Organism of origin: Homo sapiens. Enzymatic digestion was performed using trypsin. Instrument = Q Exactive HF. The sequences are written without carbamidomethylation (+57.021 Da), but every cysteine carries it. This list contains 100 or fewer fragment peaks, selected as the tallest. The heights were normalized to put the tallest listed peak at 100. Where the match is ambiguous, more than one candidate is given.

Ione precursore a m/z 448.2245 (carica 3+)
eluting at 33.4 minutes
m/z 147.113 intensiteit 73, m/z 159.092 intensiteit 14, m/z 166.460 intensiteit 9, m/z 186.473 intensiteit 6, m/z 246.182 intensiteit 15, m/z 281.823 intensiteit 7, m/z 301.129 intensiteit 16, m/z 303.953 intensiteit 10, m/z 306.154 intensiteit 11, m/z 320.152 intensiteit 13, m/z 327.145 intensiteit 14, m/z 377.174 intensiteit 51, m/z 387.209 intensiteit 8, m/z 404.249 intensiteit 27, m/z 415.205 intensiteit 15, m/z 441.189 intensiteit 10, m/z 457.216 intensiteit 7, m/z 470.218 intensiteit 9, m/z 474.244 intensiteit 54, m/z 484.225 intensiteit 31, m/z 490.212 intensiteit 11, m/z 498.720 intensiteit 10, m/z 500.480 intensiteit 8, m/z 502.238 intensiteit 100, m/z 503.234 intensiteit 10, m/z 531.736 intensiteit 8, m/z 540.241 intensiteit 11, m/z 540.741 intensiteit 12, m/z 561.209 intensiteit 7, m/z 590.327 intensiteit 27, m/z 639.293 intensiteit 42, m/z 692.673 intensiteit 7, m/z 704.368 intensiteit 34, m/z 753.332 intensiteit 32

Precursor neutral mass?
1341.652 Da, obtained as 3 × (m/z − 1.00728).

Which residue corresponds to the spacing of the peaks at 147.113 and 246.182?
Measured gap 99.069 versus residue mass 99.068: a match to valine (V).

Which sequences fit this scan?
{"RGGSGSHNWGTVK": 0.99}

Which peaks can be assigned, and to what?
m/z 147.113: y1
m/z 159.092: imm W
m/z 246.182: y2
m/z 301.129: internal NW
m/z 320.152: b7^2+
m/z 377.174: b8^2+
m/z 387.209: a5
m/z 404.249: y4
m/z 415.205: b5
m/z 470.218: b9^2+
m/z 474.244: a6
m/z 484.225: b6-H2O
m/z 490.212: b10-NH3^2+
m/z 498.720: b10^2+
m/z 502.238: b6
m/z 540.241: b11-H2O^2+
m/z 540.741: b11-NH3^2+
m/z 590.327: y5
m/z 639.293: b7
m/z 704.368: y6
m/z 753.332: b8

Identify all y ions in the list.
y1, y2, y4, y5 and y6.

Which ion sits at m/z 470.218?
Ion b9^2+ is the peak at m/z 470.218: the first 9 residues (RGGSGSHNW), charge 2+.

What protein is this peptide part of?
SERPINE1 mRNA-binding protein 1 (SERBP1, Q8NC51), residues 216 to 228.